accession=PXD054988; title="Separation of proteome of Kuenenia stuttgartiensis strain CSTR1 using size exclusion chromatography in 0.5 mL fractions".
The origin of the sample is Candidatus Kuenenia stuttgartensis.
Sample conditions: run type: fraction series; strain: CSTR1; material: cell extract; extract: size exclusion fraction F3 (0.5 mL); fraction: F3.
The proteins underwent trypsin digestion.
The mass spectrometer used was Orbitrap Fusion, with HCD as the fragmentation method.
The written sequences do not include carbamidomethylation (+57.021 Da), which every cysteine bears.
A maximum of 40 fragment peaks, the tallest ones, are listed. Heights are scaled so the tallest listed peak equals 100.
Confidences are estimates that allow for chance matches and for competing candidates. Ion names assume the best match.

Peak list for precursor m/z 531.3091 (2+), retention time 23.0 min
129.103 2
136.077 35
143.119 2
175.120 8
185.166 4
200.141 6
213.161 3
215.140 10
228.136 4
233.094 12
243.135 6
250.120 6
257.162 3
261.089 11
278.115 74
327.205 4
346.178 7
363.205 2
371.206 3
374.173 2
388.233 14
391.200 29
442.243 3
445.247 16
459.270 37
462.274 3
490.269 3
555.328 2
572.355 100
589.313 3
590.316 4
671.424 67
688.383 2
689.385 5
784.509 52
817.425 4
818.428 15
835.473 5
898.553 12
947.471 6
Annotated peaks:
175.12 y1 +R
388.23 y4 +GGV
459.27 y5 +A
572.36 y6 +I
671.42 y7 +V
784.51 y8 +L
898.55 y9 +N
278.12 b2 +YN
391.20 b3 +L
490.27 b4 +V
257.16 y2-17
371.21 y4-17
442.24 y5-17
555.33 y6-17
261.09 b2-17
374.17 b3-17
250.12 a2
363.21 a3
462.27 a4
185.17 int. LV-28
200.14 int. NL-28
213.16 int. LV
228.14 int. NL
327.21 int. NLV
136.08 imm. Y
Candidate sequences:
- YNLVIAGGVR (prob. 99%)
Calculated mass: 1060.6029 Da
Mass error: +0.7 ppm
Matched intensity: 83%
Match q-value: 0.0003
Protein: Putative membrane protein (KsCSTR_41540, Q1PXM7)
Residues: 26-35
Taxon: Kuenenia stuttgartiensis
Neutral mass: 1060.604 Da
Residues whose order the peaks leave open: G7-V9